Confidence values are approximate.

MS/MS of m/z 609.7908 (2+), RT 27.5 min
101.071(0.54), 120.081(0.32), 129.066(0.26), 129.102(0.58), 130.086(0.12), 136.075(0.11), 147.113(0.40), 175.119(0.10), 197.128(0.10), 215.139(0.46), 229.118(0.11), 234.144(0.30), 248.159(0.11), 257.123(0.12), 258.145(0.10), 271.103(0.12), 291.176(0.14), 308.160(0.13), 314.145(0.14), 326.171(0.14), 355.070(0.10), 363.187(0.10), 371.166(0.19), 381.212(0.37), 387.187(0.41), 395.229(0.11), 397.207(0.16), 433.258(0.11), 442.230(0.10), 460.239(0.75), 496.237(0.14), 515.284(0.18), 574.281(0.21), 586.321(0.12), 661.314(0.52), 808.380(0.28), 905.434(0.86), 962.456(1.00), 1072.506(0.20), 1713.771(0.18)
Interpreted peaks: 101.071 = a2 | 120.081 = F immonium | 129.066 = b2 | 129.102 = y1-H2O | 130.086 = y1-NH3 | 147.113 = y1 | 257.123 = b3 | 258.145 = y2-H2O | 314.145 = b4 | 363.187 = y3 | 442.230 = y4-H2O | 460.239 = y4 | 574.281 = y5 | 661.314 = y6 | 808.380 = y7 | 905.434 = y8 | 962.456 = y9 | 1072.506 = y10-H2O
Match: AGQGPFSNPSEK
Match probability: 99%
Alternative assignments: none in contention
Modified residues: none
Chemical formula: C52H79N15O19
Mass error: -0.5 ppm
Intensity explained: 63%
Cleavages seen: 9 of 11
Protein: Striated muscle-specific serine/threonine-protein kinase (Speg, Q62407)
Position in protein: 2757-2768
Protein's organism: Mus musculus
Precursor neutral mass: 1217.567 Da
Residues whose order the peaks leave open: A1-G2, S10-E11

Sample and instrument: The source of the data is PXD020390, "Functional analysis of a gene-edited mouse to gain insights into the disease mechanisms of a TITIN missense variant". The material is from Mus musculus. The study characterises a CRISPR-edited mouse carrying the titin A178D missense variant, which is linked to non-compaction and dilated cardiomyopathy, to find the disease mechanism. Unsupervised proteomics compared hearts from wild-type and homozygous A178D littermates, with the myofilament and cytoplasmic protein fractions analysed separately. The peptides result from digestion with trypsin. Recorded on Q Exactive.